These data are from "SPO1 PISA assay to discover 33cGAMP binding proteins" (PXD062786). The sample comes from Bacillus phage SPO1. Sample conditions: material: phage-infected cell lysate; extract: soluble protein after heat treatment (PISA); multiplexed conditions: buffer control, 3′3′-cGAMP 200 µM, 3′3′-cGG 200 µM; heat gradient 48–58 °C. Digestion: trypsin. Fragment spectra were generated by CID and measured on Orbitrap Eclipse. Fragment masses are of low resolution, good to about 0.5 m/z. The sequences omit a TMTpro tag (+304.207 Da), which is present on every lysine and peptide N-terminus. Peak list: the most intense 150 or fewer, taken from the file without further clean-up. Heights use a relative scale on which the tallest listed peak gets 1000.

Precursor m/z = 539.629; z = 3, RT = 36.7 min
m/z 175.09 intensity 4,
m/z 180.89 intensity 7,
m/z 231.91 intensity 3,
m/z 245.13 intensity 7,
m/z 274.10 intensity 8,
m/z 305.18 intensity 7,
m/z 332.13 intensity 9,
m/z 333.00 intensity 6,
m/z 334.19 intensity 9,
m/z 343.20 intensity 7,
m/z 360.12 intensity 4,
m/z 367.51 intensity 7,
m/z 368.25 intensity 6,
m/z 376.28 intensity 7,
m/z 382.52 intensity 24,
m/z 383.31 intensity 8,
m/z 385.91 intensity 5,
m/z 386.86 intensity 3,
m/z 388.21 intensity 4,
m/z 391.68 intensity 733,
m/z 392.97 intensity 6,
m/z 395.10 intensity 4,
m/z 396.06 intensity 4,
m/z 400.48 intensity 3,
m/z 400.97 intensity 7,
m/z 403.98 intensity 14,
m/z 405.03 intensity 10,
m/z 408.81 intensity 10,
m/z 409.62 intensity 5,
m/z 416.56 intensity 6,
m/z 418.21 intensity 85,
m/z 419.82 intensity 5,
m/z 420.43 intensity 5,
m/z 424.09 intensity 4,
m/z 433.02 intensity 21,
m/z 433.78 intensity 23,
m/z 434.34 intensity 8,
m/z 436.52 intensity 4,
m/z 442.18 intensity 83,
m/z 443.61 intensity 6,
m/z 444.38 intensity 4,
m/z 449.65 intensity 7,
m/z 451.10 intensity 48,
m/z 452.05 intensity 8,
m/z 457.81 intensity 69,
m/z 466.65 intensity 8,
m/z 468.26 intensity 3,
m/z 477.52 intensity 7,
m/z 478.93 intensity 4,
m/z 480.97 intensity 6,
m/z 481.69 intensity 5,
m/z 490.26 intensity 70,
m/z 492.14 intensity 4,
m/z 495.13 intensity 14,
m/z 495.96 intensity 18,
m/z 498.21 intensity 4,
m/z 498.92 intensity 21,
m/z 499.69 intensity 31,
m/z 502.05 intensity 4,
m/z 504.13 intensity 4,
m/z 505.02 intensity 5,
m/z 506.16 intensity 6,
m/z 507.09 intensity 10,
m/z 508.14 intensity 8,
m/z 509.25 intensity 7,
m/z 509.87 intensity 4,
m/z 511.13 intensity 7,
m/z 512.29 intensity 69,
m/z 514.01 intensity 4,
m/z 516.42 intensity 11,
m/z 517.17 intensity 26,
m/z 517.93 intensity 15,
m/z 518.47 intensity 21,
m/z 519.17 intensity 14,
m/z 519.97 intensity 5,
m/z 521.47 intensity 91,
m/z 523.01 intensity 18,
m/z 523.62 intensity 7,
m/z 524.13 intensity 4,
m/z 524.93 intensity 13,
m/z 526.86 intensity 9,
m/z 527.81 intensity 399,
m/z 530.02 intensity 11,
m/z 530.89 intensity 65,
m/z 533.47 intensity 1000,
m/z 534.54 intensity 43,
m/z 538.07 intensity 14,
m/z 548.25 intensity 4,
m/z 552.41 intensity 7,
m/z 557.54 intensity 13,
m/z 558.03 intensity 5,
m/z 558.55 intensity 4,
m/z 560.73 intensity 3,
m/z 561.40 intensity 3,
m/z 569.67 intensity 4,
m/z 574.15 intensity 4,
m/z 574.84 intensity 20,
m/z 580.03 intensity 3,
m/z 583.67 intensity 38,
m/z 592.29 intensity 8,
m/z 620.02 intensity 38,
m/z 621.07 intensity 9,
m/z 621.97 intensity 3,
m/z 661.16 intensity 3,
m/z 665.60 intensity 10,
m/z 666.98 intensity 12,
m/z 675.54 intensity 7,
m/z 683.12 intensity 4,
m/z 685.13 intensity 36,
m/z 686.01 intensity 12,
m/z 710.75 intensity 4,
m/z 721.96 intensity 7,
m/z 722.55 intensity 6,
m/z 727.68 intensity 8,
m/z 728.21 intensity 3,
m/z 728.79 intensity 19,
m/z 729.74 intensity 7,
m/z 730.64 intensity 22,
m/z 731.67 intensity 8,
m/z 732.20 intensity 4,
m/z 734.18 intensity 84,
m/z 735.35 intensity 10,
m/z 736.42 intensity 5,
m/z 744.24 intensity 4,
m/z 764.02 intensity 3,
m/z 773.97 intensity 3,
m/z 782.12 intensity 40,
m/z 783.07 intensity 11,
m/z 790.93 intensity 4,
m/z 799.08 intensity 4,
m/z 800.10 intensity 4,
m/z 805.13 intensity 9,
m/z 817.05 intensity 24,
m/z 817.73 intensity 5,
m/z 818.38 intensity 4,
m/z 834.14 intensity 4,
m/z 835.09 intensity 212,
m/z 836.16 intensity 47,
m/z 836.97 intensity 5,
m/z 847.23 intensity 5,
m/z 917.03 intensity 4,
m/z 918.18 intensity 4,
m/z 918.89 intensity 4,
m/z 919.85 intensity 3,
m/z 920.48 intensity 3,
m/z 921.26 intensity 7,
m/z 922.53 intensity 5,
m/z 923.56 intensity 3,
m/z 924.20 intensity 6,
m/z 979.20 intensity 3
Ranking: {"SEVNTPM[Oxidation]SK": "fairly high, 90%"}
Mods: oxidation on M7; Intensity explained: 59%; Observed mass: 1615.865 Da; Order taken from the database: S1-V3, M7-S8
Fragment annotation: 451.10: y1, 685.13: y3, 782.12: y4, 391.68: y4^2, 442.18: y5^2, 498.92: y6^2, 620.02: b3, 734.18: b4, 835.09: b5, 418.21: b5^2, 583.67: b8^2, 382.52: y4-H2O^2, 533.47: prec-H2O^3, 452.05: y1 iso1, 621.07: b3 iso1, 686.01: y3 iso1, 735.35: b4 iso1, 783.07: y4 iso1, 836.16: b5 iso1